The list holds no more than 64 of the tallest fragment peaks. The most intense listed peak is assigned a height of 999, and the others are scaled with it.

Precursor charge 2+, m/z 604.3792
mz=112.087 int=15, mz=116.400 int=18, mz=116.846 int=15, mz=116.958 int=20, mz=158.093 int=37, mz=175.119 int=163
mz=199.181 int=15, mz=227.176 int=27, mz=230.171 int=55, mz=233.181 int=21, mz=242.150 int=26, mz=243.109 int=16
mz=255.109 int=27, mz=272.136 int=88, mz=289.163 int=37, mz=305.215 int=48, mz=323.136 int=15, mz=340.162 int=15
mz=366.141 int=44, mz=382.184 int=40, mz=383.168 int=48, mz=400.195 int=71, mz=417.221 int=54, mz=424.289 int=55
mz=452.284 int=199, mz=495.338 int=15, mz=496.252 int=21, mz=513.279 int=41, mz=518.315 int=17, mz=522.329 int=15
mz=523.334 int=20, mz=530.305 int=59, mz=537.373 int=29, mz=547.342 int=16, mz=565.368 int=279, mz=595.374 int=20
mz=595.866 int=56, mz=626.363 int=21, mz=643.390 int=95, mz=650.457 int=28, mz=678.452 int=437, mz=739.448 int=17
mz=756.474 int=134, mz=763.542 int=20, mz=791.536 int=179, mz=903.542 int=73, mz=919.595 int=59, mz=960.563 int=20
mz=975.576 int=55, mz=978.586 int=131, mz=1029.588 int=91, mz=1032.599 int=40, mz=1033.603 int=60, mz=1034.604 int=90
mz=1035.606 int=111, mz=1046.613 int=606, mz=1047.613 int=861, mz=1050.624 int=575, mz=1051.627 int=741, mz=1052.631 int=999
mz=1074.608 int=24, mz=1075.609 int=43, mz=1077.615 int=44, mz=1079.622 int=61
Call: (+304.21)-FILIQNR
Confidence: 99%
Other candidates: n/a
Mods: a TMTpro tag on the N-terminus | Calculated mass: 1206.7409 Da | Mass error: +2.4 ppm | Bonds covered: 6 of 6 | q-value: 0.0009 | Protein match: AP-2 complex subunit sigma (Ap2s1, P62743)
Fragment assignments:
112.087 Imm-R-17
158.093 y(1)-17
175.119 y(1)
272.136 y(2)-17
289.163 y(2)
305.215 cleaved tag
400.195 y(3)-17
417.221 y(3)
424.289 a(1)
452.284 b(1)
513.279 y(4)-17
530.305 y(4)
537.373 a(2)
565.368 b(2)
595.374 precursor-18^2+
595.866 precursor-17^2+
626.363 y(5)-17
643.390 y(5)
650.457 a(3)
678.452 b(3)
739.448 y(6)-17
756.474 y(6)
763.542 a(4)
791.536 b(4)
919.595 b(5)

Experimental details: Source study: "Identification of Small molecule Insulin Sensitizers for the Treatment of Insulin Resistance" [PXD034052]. The sample was obtained from Mus musculus. Reduction, alkylation, SP3 cleanup, trypsin/Lys-C digestion, TMTpro-16plex labelling, pooling, basic pH reverse-phase fractionation (24 fractions, 12 analysed), stage-tip desalting, LC-MS/MS on Orbitrap Eclipse. Experimental condition: multiplex: pooled TMTpro-16plex channels of mixed experimental conditions. The enzyme used for digestion was trypsin. MS2 spectra: HCD, acquired on Orbitrap Eclipse.